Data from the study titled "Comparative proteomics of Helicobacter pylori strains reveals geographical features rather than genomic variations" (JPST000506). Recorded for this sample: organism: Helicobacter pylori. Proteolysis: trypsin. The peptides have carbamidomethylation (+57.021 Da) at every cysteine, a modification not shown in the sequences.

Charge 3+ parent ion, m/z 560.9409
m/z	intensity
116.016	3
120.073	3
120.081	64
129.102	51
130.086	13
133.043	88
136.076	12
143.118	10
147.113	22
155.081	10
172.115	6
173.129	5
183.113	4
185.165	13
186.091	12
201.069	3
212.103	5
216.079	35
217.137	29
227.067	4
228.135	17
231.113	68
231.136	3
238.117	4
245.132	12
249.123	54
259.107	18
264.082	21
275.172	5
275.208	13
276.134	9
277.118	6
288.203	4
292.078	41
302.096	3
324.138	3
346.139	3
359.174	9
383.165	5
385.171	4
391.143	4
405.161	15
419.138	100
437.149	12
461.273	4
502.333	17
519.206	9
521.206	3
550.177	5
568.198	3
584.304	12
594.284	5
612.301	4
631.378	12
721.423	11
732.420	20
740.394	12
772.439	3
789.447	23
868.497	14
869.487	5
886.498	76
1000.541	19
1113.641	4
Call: EFCMINPGTEGGIKK
Confidence: very high, 99%
PTMs: only the fixed ones
Molecular formula: C72H117N19O23S2
Share of listed intensity explained: 73%
Cleavages seen: 10 of 14
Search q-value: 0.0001
Protein match: Acyl-[acyl-carrier-protein]--UDP-N-acetylglucosamine O-acyltransferase (lpxA, O25927)
Location: 90-104
Protein's organism: Helicobacter pylori
Observed mass: 1679.801 Da
Stretches of unproven order: E1-F2, M4-I5, G11-I13
Explained peaks: 120.08 = immonium F | 129.10 = y1-H2O+ | 130.09 = y1-NH3+ | 133.04 = immonium C(cam) | 147.11 = y1+ | 155.08 = int(PG) | 212.10 = int(NP) | 217.14 = int(MI-CO) | 228.14 = int(IN) | 245.13 = int(MI) | 249.12 = a2+ | 259.11 = b2-H2O+ | 264.08 = int(CM-CO) | 275.21 = y2+ | 277.12 = b2+ | 292.08 = int(CM) | 359.17 = int(MIN) | 385.17 = int(PGTE) | 405.16 = int(CMI) | 419.14 = b3-H2O+ | 437.15 = b3+ | 502.33 = y5+ | 519.21 = int(CMIN) | 550.18 = b4-H2O+ | 631.38 = y6+ | 732.42 = y7+ | 789.45 = y8+ | 868.50 = y9-H2O+ | 886.50 = y9+ | 1000.54 = y10+